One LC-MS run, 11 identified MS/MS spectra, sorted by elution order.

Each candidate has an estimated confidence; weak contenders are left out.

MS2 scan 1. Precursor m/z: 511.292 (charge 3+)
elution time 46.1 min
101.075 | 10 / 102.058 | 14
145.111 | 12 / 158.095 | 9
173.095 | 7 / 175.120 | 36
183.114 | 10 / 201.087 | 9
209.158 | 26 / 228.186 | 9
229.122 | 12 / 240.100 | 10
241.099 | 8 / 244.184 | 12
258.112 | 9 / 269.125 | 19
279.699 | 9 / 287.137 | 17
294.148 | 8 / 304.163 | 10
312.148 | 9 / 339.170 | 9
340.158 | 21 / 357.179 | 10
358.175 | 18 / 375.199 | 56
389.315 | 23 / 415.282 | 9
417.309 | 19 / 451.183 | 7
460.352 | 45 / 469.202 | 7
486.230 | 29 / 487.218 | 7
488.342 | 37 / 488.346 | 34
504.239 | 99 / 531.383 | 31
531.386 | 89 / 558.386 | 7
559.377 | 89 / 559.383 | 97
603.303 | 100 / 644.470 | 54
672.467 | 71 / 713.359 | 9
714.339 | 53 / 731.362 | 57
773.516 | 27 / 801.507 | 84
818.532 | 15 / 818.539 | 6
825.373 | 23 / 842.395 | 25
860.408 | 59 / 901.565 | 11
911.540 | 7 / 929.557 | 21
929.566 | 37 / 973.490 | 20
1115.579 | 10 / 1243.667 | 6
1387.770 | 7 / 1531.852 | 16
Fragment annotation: 158.095 = y1-NH3; 175.120 = y1; 201.087 = EA internal; 209.158 = b1^2+; 287.137 = y2-NH3; 304.163 = y2; 357.179 = y6-H2O^2+; 358.175 = y3-NH3; 375.199 = y3; 389.315 = a1; 417.309 = b1; 460.352 = a2; 486.230 = y4-H2O; 487.218 = y4-NH3; 488.342 = b2; 504.239 = y4; 531.386 = a3; 559.383 = b3; 603.303 = y5; 644.470 = a4; 672.467 = b4; 713.359 = y6-H2O; 714.339 = y6-NH3; 731.362 = y6; 773.516 = a5; 801.507 = b5; 842.395 = y7-H2O; 860.408 = y7; 911.540 = b6-H2O; 929.566 = b6; 973.490 = y8; 1115.579 = y10
Hits:
1. (itraq4)-K(itraq4)AALEQVEAER (confidence 99%)

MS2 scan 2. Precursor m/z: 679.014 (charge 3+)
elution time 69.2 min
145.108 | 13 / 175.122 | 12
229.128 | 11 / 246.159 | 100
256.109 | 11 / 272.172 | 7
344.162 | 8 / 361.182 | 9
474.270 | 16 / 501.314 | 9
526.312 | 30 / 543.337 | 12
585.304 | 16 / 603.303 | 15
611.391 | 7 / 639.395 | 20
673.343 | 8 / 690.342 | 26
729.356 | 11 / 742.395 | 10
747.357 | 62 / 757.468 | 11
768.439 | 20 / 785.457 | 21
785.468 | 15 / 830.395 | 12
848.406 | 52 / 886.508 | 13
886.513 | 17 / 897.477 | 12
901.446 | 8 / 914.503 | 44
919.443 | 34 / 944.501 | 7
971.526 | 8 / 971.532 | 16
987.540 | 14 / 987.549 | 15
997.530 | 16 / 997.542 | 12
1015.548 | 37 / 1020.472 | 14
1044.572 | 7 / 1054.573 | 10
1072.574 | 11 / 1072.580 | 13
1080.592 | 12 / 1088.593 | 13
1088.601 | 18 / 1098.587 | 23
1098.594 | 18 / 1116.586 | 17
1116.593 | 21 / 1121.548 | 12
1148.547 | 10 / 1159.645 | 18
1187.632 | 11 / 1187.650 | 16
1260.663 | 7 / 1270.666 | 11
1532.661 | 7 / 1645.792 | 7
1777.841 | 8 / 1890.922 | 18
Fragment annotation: 145.108 = whole tag; 175.122 = y1; 229.128 = y2-NH3; 246.159 = y2; 272.172 = b3^2+; 344.162 = y3-NH3; 361.182 = y3; 474.270 = y4; 526.312 = b3-NH3; 543.337 = b3; 585.304 = y5-H2O; 603.303 = y5; 639.395 = b4-NH3; 673.343 = precursor-NH3^3+; 690.342 = y6; 729.356 = y7-H2O; 747.357 = y7; 757.468 = a5; 768.439 = b5-NH3; 785.468 = b5; 830.395 = y8-H2O; 848.406 = y8; 886.508 = a6; 897.477 = b6-NH3; 901.446 = y9-H2O; 914.503 = b6; 919.443 = y9; 987.549 = a7; 997.542 = b7-H2O; 1015.548 = b7; 1088.601 = a8; 1098.594 = b8-H2O; 1116.593 = b8; 1121.548 = y11; 1159.645 = a9; 1187.632 = b9; 1270.666 = b10-H2O; 1777.841 = y16
Hits:
1. (itraq4)-IERLEETTATGSELDAR (confidence 99%)

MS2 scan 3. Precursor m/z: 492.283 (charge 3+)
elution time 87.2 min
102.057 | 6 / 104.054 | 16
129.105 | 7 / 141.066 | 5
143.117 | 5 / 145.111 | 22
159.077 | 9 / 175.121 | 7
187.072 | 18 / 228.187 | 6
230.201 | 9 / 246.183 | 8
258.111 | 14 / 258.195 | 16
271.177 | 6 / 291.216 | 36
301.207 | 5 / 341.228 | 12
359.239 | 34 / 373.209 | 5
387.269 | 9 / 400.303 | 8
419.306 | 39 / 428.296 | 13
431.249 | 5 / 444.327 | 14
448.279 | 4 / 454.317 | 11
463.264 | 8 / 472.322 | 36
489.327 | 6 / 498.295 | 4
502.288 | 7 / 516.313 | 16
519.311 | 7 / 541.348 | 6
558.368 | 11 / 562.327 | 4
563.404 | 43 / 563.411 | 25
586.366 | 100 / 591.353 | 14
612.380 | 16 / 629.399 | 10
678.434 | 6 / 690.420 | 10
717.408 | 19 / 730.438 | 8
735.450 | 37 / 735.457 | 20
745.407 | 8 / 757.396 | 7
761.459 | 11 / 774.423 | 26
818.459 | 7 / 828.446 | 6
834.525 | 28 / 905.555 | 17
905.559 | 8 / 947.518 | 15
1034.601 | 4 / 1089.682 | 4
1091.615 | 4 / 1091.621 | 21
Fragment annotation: 175.121 = y1; 271.177 = y2-NH3; 301.207 = b1; 373.209 = b5^2+; 387.269 = y3; 431.249 = b2-NH3; 448.279 = b2; 498.295 = y4-H2O; 502.288 = b3-NH3; 516.313 = y4; 519.311 = b3; 612.380 = y5-NH3; 629.399 = y5; 730.438 = y6; 745.407 = b5; 828.446 = b6-H2O
Hits:
1. (itraq4)-RFAPETLEVLR (confidence 90%)

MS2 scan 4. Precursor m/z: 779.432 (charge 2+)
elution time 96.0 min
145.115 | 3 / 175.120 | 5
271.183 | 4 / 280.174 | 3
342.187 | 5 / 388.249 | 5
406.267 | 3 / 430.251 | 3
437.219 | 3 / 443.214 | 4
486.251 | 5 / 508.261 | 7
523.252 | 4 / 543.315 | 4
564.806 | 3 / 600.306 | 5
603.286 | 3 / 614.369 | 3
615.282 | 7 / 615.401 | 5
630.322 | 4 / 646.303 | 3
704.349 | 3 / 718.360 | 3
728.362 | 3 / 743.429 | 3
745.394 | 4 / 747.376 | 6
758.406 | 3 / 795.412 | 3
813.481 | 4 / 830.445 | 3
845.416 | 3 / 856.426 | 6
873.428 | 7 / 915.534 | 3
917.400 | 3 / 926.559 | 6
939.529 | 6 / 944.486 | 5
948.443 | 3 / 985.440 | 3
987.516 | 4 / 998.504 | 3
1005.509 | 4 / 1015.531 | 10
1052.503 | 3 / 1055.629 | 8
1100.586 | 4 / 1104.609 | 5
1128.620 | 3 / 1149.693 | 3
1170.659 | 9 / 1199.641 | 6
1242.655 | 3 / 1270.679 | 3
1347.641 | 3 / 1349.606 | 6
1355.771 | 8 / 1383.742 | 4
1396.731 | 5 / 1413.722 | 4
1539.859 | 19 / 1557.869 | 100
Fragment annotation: 175.120 = y1; 388.249 = b2; 486.251 = b3-NH3; 508.261 = b8^2+; 564.806 = b9^2+; 615.282 = b4-NH3; 728.362 = b5-NH3; 745.394 = b5; 813.481 = y8; 856.426 = b6-NH3; 944.486 = b7; 998.504 = b8-NH3; 1015.531 = b8; 1055.629 = y10; 1128.620 = b9; 1170.659 = y11; 1199.641 = b10; 1270.679 = b11; 1557.869 = precursor
Hits:
1. (itraq4)-SRDELQAAIAALR (confidence 99%)

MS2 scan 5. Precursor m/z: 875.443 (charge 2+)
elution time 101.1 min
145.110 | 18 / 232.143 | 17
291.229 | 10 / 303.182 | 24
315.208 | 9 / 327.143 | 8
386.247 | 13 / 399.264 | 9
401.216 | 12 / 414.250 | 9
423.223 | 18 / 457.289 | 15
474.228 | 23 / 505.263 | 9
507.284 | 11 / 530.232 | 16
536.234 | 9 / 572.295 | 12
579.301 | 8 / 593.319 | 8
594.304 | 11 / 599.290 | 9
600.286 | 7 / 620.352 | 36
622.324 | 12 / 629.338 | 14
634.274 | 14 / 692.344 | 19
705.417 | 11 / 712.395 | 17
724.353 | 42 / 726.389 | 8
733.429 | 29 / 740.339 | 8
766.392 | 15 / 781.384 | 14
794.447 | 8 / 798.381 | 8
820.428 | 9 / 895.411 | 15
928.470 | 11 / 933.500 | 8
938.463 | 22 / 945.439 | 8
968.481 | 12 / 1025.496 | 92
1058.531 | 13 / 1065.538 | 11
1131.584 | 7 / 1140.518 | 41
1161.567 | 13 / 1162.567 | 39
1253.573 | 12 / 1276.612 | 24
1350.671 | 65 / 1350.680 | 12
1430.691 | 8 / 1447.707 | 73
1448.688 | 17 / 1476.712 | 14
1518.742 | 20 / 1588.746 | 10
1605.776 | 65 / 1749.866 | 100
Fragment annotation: 232.143 = b1; 303.182 = b2; 423.223 = PPLD internal; 599.290 = y4; 724.353 = y12^2+; 938.463 = y7; 1025.496 = y8; 1140.518 = y9; 1350.671 = y11; 1430.691 = y12-NH3; 1447.707 = y12; 1518.742 = y13; 1749.866 = precursor
Hits:
1. (itraq4)-SAPPLDSPELYFNR (confidence 99%)

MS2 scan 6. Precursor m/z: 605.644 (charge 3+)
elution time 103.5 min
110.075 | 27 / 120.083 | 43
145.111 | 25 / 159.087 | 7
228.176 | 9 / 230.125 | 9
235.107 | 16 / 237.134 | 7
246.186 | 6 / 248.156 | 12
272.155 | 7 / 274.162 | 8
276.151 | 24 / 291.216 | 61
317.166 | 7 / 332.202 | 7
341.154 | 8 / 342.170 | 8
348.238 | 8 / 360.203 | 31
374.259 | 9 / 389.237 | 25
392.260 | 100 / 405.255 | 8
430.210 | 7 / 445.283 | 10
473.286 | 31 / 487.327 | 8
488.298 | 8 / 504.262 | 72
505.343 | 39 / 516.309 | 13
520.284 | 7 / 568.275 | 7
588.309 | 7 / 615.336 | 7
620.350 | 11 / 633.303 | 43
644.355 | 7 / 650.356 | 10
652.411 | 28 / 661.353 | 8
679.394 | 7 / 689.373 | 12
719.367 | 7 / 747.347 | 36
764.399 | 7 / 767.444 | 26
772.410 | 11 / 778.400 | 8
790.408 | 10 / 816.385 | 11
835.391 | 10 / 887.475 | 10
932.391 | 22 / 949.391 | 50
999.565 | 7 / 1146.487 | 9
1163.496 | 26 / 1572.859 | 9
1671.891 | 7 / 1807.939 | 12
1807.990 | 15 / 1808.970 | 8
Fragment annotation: 120.083 = immonium F; 145.111 = whole tag; 248.156 = a1; 276.151 = b1; 291.216 = y1; 374.259 = y2-H2O; 389.237 = b2; 392.260 = y2; 487.327 = y3-H2O; 504.262 = b3; 505.343 = y3; 633.303 = b4; 652.411 = y4; 747.347 = b5; 767.444 = y5; 932.391 = b7-NH3; 949.391 = b7; 1146.487 = b9-NH3; 1163.496 = b9
Hits:
1. (itraq4)-MLDENSDVDFLTK(itraq4) (confidence 99%)

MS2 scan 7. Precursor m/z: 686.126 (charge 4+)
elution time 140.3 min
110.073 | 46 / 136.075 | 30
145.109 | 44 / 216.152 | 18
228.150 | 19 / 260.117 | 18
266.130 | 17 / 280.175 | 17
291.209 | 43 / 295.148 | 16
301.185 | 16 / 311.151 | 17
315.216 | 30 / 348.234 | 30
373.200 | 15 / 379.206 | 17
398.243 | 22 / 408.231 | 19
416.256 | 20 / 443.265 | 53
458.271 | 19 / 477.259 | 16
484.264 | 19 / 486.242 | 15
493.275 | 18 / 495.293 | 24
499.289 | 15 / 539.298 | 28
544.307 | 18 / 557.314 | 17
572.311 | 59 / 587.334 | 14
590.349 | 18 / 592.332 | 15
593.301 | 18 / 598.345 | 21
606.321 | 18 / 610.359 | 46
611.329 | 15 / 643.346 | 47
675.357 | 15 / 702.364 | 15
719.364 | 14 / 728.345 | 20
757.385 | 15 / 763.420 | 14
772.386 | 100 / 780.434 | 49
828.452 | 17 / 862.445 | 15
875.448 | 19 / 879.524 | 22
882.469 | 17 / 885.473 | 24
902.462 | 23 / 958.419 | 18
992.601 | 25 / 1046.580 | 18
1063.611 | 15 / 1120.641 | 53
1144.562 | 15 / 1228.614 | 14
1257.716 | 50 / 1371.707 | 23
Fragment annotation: 110.073 = immonium H; 145.109 = whole tag; 315.216 = b2; 379.206 = QIH internal; 408.231 = y3-NH3; 443.265 = b3; 539.298 = y5; 572.311 = b4; 593.301 = y6-NH3; 643.346 = b5; 763.420 = y8-NH3; 772.386 = b6; 780.434 = y8; 875.448 = b16^2+; 879.524 = y9; 885.473 = b7; 992.601 = y10; 1046.580 = y11-NH3; 1063.611 = y11; 1120.641 = y12; 1144.562 = b10; 1257.716 = y13; 1371.707 = b12
Hits:
1. (itraq4)-AVQEAELMAGVQIHGAIVGIAGGHIR (confidence 99%)

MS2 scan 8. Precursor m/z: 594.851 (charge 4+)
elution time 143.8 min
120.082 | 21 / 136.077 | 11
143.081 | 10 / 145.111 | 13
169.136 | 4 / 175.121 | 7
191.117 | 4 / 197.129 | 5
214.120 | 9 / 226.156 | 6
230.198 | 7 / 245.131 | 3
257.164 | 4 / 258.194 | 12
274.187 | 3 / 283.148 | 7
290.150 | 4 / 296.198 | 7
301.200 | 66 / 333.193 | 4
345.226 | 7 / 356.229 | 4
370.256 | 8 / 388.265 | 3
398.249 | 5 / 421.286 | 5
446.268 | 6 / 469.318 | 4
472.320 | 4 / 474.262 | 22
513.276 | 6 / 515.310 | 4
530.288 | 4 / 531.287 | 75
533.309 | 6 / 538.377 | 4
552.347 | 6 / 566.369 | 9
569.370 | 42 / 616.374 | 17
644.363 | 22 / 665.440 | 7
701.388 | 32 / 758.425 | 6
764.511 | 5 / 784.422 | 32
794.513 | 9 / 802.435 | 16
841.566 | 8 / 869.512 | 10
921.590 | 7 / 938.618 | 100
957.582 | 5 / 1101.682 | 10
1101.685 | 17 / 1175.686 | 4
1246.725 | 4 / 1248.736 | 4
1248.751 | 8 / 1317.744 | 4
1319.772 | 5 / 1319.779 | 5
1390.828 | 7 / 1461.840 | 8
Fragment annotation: 120.082 = immonium F; 136.077 = immonium Y; 143.081 = AA internal; 175.121 = y1; 230.198 = a1; 257.164 = y2-NH3; 258.194 = b1; 274.187 = y2; 290.150 = AAF internal; 345.226 = b2; 356.229 = y3-NH3; 370.256 = PK(itraq4) internal; 421.286 = y6^2+; 446.268 = a3; 469.318 = K(itraq4)PV internal; 472.320 = y4; 474.262 = b3; 513.276 = b4-H2O; 531.287 = b4; 552.347 = y5-NH3; 566.369 = PK(itraq4)PV internal; 569.370 = y5; 616.374 = y9-NH3^2+; 644.363 = b5; 665.440 = PK(itraq4)PVV internal; 701.388 = b6; 764.511 = PK(itraq4)PVVV internal; 784.422 = b7-H2O; 802.435 = b7; 841.566 = y6; 921.590 = y7-NH3; 938.618 = y7; 1101.685 = y8; 1248.751 = y9; 1319.779 = y10; 1390.828 = y11; 1461.840 = y12
Hits:
1. (itraq4)-LSEGIGTIAAAFYPK(itraq4)PVVVR (confidence 99%)

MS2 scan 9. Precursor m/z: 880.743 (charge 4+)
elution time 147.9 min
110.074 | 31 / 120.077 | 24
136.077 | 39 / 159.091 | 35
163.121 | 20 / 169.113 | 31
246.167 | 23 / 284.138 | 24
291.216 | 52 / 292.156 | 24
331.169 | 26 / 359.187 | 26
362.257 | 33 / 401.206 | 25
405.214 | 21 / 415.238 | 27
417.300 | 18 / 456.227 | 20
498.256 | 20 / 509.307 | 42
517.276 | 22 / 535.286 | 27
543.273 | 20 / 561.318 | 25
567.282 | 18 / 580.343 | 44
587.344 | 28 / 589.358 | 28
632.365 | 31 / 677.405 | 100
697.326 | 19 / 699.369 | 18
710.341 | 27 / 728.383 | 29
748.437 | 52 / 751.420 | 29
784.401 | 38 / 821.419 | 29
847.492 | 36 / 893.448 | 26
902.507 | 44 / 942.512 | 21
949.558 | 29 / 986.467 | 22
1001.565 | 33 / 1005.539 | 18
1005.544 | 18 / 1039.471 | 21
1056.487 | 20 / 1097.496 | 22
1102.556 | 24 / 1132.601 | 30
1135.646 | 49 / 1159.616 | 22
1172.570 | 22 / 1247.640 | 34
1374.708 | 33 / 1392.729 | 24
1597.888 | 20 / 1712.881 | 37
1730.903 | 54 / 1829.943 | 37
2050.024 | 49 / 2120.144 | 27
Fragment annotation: 110.074 = immonium H; 120.077 = immonium F; 136.077 = immonium Y; 159.091 = immonium W; 291.216 = y1; 362.257 = y2; 417.300 = b1; 509.307 = y3; 580.343 = y4; 677.405 = y5; 748.437 = y6; 847.492 = y7; 949.558 = b6; 1135.646 = b8; 1712.881 = b14-H2O; 1730.903 = b14; 1829.943 = b15; 2050.024 = b17
Hits:
1. (itraq4)-K(itraq4)TNLGFGEIGSHSNVYGVPAIGWVAPAFAK(itraq4) (confidence 90%)

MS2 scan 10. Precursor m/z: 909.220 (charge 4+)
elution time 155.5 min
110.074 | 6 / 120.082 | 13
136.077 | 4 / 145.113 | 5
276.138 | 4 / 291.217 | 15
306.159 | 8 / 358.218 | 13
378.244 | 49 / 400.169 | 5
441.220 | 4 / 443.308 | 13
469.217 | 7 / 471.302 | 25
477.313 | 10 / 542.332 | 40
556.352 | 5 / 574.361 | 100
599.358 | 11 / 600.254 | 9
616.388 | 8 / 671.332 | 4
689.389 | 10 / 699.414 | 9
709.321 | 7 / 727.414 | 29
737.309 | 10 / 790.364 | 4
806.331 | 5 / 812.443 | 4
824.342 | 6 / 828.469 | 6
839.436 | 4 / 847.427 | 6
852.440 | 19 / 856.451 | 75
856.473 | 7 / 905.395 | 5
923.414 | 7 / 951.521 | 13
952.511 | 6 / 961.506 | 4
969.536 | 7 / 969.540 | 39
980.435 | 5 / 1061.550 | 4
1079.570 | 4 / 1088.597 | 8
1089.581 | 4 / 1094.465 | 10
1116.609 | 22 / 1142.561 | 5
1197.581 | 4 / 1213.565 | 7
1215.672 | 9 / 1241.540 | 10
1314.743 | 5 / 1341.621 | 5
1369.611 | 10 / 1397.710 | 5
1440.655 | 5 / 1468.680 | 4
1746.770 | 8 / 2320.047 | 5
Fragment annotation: 120.082 = immonium F; 136.077 = immonium Y; 291.217 = y1; 358.218 = b2; 378.244 = y2; 443.308 = a3; 469.217 = PAHY internal; 471.302 = b3; 477.313 = y3; 542.332 = b4; 556.352 = y4-H2O; 574.361 = y4; 599.358 = b5; 600.254 = PAHYM internal; 689.389 = y5; 727.414 = b6; 737.309 = PAHYMH internal; 839.436 = b7-NH3; 852.440 = b22^3+; 856.451 = b7; 951.521 = y7; 952.511 = b8-NH3; 969.540 = b8; 1061.550 = y8-H2O; 1079.570 = y8; 1116.609 = b9; 1215.672 = b10; 1314.743 = b11; 1397.710 = y11
Hits:
1. (itraq4)-VNLAGQELFVVPAHYMHSVGNFQVYDPVSK(itraq4) (confidence 99%)

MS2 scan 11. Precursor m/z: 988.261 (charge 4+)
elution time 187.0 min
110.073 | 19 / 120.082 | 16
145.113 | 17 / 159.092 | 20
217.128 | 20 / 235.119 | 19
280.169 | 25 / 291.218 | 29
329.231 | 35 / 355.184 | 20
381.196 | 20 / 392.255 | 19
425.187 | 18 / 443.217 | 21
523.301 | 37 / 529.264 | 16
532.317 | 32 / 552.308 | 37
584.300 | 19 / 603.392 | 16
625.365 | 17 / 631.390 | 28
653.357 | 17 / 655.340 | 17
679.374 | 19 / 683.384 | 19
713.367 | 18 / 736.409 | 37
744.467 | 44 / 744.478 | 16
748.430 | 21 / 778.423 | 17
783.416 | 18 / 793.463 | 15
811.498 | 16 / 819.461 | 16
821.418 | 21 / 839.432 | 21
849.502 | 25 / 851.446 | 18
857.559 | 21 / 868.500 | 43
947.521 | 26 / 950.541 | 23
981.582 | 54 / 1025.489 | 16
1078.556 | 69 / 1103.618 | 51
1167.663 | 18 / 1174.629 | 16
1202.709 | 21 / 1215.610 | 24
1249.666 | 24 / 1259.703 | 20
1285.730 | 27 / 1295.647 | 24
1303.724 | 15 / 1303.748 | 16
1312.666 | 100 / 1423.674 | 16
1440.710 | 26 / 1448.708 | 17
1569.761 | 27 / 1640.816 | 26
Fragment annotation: 110.073 = immonium H; 120.082 = immonium F; 159.092 = immonium W; 329.231 = b2; 748.430 = y6; 793.463 = b7-H2O; 819.461 = y7; 868.500 = b8; 947.521 = y8; 981.582 = b9; 1078.556 = y9; 1167.663 = b10; 1215.610 = y10; 1295.647 = y11-NH3; 1312.666 = y11; 1440.710 = y12; 1569.761 = y13; 1640.816 = y14
Hits:
1. (itraq4)-AIPLGSQGLWQTLQAATTAEQAEQPHMQAFLAEIR (confidence 90%)

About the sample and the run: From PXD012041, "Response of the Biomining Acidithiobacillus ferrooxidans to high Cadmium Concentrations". The sample material stems from Acidithiobacillus ferrooxidans ATCC 53993. The study asks how the biomining acidophile Acidithiobacillus ferrooxidans ATCC 53993 copes with high cadmium concentrations. Cells grown without cadmium, cells adapted to 100 mM CdSO4 and cells given a 60 min shock in 75 mM CdSO4 were compared by iTRAQ 4-plex quantitative proteomics. The three labelled samples were pooled into one mix, which was injected three times as technical replicates. The sample: strain: ATCC 53993; material: cells; itraq mix: control (114), adapted to 100 mM CdSO4 (115), 60 min shock in 75 mM CdSO4 (116). Digest: trypsin. Instrument for these spectra: TripleTOF 5600.